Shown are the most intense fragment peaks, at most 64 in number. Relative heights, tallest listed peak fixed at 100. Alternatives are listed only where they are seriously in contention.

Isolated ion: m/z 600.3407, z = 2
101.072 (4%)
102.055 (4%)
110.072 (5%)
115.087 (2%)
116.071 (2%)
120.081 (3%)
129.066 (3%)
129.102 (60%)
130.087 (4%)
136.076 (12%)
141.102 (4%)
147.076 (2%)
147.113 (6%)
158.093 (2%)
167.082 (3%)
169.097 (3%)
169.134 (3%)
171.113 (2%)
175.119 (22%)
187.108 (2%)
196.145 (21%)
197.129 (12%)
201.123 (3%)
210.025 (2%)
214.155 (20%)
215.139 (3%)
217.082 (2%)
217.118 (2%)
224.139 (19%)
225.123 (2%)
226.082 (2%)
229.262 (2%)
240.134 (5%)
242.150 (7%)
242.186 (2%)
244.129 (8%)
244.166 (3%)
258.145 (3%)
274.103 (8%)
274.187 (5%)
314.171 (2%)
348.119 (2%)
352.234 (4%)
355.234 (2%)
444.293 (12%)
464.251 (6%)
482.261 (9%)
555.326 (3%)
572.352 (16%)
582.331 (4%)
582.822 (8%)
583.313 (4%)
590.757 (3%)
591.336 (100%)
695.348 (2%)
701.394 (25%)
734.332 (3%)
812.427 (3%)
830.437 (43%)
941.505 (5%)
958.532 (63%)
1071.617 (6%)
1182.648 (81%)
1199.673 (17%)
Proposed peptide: QLKEEQGLVR
Chance of being right: 99%
Other candidates: none close
Cleavages seen: 8 of 9
Species: Mus musculus
Observed mass: 1198.667 Da
Stretches of unproven order: G7-L8
Assignments:
mz,ion
591.336,parent-H2O^2+
958.532,y8
830.437,y7
701.394,y6
175.119,y1
214.155,a2
224.139,b2-H2O
1199.673,parent
572.352,y5
444.293,y4
482.261,b4-NH3
242.150,b2
1071.617,y9
274.187,y2
941.505,y8-NH3
240.134,KE-H2O internal
101.072,a1
352.234,b3-H2O
102.055,imm E
812.427,y7-H2O
258.145,KE internal
555.326,y5-NH3
242.186,LK internal
171.113,GL internal
158.093,y1-NH3
225.123,b2-NH3

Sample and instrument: The sample was taken from Mus musculus. enzyme=trypsin. Measured on Q Exactive HF. Fragment peaks have been charge-reduced to 1+ wherever their charge could be determined.